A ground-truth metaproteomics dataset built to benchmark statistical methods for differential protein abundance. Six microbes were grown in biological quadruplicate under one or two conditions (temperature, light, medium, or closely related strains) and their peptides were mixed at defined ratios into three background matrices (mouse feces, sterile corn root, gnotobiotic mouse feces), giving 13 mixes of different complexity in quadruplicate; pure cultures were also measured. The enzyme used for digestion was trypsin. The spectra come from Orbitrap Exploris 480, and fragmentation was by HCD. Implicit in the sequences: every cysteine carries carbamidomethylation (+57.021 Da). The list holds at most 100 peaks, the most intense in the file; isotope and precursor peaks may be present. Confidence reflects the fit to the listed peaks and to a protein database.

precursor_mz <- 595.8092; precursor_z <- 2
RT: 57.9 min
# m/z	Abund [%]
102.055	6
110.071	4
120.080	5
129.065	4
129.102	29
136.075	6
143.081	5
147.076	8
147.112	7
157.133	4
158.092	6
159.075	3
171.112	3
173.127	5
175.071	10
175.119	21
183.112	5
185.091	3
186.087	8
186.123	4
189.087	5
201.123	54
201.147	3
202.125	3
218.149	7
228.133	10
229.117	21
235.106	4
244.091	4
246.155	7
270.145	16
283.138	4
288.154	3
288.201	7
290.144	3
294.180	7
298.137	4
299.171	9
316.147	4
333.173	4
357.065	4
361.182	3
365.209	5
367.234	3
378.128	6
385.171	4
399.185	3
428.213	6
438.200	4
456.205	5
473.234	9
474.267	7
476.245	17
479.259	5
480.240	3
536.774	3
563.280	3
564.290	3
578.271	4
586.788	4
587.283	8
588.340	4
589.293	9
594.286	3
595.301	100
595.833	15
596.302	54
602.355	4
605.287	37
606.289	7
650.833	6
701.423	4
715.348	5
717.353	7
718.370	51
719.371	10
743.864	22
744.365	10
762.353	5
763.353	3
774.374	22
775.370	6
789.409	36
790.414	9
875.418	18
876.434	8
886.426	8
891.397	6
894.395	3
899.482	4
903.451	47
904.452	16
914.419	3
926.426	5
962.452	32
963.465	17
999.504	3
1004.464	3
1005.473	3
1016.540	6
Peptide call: SSLNALETEAR, good
Formula: C48H83N15O20 | Monoisotopic mass: 1189.5939 Da | Mass error: +8.4 ppm | Share of listed intensity explained: 35% | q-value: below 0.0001 | Observed mass: 1189.604 Da
Assignments: immonium E 102.055, a2 147.076, y1-17 158.092, b2 175.071, y1 175.119, y2 246.155, b3-18 270.145, b3 288.154, int LNA 299.171, b4-17 385.171, int NALE 428.213, b5-17 456.205, b5 473.234, y4 476.245, prec-17(2+) 587.283, y5 605.287, y5 iso1 606.289, y6 718.370, y6 iso1 719.371, y7 789.409, y7 iso1 790.414, y8-17 886.426, y8 903.451, y8 iso1 904.452, y9-17 999.504, y9 1016.540
Looks chimeric with: DLSTGQDLADR (2+, m/z 595.79): b2 229.117, y2 290.144, b3 316.147, y3 361.182, y4 474.267, y5 589.293, y6 717.353, y7 774.374, y8 875.418, y9 962.452